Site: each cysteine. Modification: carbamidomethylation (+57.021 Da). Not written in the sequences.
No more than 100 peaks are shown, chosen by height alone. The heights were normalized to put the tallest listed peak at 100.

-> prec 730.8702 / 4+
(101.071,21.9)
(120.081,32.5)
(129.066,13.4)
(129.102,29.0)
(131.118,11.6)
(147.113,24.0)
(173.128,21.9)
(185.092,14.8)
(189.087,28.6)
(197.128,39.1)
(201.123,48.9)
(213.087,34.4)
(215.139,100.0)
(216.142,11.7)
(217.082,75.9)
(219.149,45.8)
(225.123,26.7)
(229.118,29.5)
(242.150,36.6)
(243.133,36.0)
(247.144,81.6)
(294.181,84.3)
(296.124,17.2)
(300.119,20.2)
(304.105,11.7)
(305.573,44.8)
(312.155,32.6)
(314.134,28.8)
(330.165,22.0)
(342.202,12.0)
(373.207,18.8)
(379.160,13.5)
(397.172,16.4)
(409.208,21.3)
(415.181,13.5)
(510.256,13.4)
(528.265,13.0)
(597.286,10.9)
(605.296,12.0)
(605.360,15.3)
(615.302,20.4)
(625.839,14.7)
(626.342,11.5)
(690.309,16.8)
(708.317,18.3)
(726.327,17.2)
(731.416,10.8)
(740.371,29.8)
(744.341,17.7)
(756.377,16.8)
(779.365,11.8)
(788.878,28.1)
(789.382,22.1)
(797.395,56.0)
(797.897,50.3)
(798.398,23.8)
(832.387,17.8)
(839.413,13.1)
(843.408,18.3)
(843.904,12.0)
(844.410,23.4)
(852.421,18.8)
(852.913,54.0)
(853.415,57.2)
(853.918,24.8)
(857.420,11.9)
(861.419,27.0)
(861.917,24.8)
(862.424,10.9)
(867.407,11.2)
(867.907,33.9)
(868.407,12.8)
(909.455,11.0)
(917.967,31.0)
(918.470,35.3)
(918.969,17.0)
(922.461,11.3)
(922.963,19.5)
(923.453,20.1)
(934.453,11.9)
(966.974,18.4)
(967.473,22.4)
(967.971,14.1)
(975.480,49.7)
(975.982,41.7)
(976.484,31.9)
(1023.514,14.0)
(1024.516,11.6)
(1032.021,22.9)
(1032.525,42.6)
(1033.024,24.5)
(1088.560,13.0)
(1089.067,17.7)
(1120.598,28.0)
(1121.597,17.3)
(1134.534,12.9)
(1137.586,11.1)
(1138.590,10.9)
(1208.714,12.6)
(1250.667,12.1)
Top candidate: EISPDTTLLDLQNNDISELRKDDFK via the M+1 peak (low, 40%)
Neutral mass: 2919.452 Da (M+1 peak)
Interpreted peaks:
immonium Q 101.07
immonium F 120.08
y1-H2O 129.10
y1 147.11
IS-CO internal 173.13
SP internal 185.09
DT-CO internal 189.09
IS internal 201.12
PD internal 213.09
a2 215.14
a2 isotope 216.14
DT internal 217.08
b2-H2O 225.12
LD internal 229.12
LQ internal 242.15
b2 243.13
y2 294.18
PDT-H2O internal 296.12
SPD internal 300.12
b3-H2O 312.16
PDT internal 314.13
b3 330.17
LLD internal 342.20
y3 409.21
PDTT internal 415.18
PDTTL internal 528.27
y10++ 625.84
y10++ isotope 626.34
b7-H2O 726.33
y12++ 740.37
b7 744.34
y13-NH3++ 788.88
y13-NH3++ isotope 789.38
y13++ 797.40
y13++ isotope 797.90
y13++ 2nd isotope 798.40
b8-H2O 839.41
y14-H2O++ 852.42
y14-NH3++ 852.91
y14-NH3++ isotope 853.42
y14-NH3++ 2nd isotope 853.92
b8 857.42
y14++ 861.42
y14++ isotope 861.92
y14++ 2nd isotope 862.42
y15-NH3++ 909.46
y15++ 917.97
y15++ isotope 918.47
y15++ 2nd isotope 918.97
y16-NH3++ 966.97
y16-NH3++ isotope 967.47
y16-NH3++ 2nd isotope 967.97
y16++ 975.48
y16++ isotope 975.98
y16++ 2nd isotope 976.48
y17-NH3++ 1023.51
y17++ 1032.02
y17++ isotope 1032.53
y17++ 2nd isotope 1033.02
y18++ 1088.56
y18++ isotope 1089.07
y9 1137.59
y9 isotope 1138.59
y10 1250.67

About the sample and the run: Sampled organism(s): Mus musculus. Recorded for this sample: treatment: pulsed SILAC heavy lysine diet. Digestion enzyme: trypsin. Fragmentation = HCD.